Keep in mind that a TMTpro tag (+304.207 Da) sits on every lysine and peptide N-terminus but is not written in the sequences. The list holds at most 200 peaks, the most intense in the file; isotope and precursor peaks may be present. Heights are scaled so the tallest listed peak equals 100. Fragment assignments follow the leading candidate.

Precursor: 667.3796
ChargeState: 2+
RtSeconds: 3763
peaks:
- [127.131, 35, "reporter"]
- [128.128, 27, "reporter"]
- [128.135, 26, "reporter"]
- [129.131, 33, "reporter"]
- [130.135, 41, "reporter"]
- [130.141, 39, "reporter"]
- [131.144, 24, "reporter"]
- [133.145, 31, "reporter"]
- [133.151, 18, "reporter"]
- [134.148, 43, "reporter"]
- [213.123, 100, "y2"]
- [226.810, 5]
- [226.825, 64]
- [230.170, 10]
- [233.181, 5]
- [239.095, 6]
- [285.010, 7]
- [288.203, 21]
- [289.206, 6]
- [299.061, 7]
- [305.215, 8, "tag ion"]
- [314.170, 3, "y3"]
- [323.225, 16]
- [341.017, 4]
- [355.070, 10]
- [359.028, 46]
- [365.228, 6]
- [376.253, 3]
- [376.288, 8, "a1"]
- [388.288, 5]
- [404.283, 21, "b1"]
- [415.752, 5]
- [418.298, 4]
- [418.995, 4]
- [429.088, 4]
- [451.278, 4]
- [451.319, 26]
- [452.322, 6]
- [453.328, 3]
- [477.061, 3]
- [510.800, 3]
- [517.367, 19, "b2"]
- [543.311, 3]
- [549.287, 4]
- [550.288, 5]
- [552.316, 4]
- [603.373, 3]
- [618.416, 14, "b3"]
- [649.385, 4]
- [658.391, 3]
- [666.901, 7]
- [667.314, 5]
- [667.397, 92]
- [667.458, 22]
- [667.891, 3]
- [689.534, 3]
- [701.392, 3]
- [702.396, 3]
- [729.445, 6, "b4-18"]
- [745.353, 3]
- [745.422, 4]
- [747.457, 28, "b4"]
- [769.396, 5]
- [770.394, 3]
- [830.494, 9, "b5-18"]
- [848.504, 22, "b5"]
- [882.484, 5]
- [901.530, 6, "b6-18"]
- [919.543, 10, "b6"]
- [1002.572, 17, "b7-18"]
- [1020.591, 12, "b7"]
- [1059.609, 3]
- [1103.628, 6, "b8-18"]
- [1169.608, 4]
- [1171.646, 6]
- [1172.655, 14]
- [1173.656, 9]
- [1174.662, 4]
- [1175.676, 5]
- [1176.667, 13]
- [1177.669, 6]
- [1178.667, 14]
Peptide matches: {"VLTETATTPP": "confident"}
Formula: C53[13C]7H101N11[15N]2O20; Precursor error: -1.1 ppm; Share of listed intensity explained: 53%; Backbone bonds with an ion: 8 of 9; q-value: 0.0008; Protein match: Amino acid ABC transporter, periplasmic (Bd1987, Q6MLM0); Protein's organism: Bdellovibrio bacteriovorus; Measured neutral mass: 1332.745 Da

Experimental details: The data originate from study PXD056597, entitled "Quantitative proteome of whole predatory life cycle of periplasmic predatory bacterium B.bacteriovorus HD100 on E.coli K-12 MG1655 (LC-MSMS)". The sample was prepared from Bdellovibrio bacteriovorus HD100. Sample details: strain: HD100 and K-12 MG1655; material: cell pellet; genotype: wild type; medium: Ca/HEPES buffer. The protease used was trypsin. MS instrument: Orbitrap Fusion Lumos.